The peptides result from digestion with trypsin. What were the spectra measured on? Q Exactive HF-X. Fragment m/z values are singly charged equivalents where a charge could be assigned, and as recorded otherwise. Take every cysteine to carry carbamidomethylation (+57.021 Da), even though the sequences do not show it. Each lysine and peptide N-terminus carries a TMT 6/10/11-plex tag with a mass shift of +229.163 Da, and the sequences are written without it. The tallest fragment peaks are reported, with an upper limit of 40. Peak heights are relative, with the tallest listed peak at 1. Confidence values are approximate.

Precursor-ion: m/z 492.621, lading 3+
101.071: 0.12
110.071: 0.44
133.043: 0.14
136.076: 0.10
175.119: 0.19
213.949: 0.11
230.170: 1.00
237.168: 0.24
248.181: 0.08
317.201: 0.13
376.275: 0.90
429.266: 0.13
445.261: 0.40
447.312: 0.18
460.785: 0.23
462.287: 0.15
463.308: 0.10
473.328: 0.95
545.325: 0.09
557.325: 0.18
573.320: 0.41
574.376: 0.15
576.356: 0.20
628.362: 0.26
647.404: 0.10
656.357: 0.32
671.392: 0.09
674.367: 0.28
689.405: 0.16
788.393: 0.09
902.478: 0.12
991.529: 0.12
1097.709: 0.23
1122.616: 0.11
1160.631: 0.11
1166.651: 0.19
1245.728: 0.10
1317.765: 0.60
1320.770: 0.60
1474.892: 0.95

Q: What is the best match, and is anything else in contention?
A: SQQTLDTPK
Conf.: 99%

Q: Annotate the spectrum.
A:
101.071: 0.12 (Q immonium)
110.071: 0.44 (?)
133.043: 0.14 (?)
136.076: 0.10 (?)
175.119: 0.19 (?)
213.949: 0.11 (?)
230.170: 1.00 (whole tag)
237.168: 0.24 (y2²⁺)
248.181: 0.08 (?)
317.201: 0.13 (b1)
376.275: 0.90 (y1)
429.266: 0.13 (?)
445.261: 0.40 (b2)
447.312: 0.18 (?)
460.785: 0.23 (?)
462.287: 0.15 (?)
463.308: 0.10 (?)
473.328: 0.95 (y2)
545.325: 0.09 (a3)
557.325: 0.18 (?)
573.320: 0.41 (b3)
574.376: 0.15 (y3)
576.356: 0.20 (?)
628.362: 0.26 (?)
647.404: 0.10 (?)
656.357: 0.32 (b4-H2O)
671.392: 0.09 (y4-H2O)
674.367: 0.28 (b4)
689.405: 0.16 (y4)
788.393: 0.09 (?)
902.478: 0.12 (b6)
991.529: 0.12 (?)
1097.709: 0.23 (?)
1122.616: 0.11 (?)
1160.631: 0.11 (?)
1166.651: 0.19 (?)
1245.728: 0.10 (?)
1317.765: 0.60 (?)
1320.770: 0.60 (?)
1474.892: 0.95 (?)

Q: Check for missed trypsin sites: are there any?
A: Count: 0.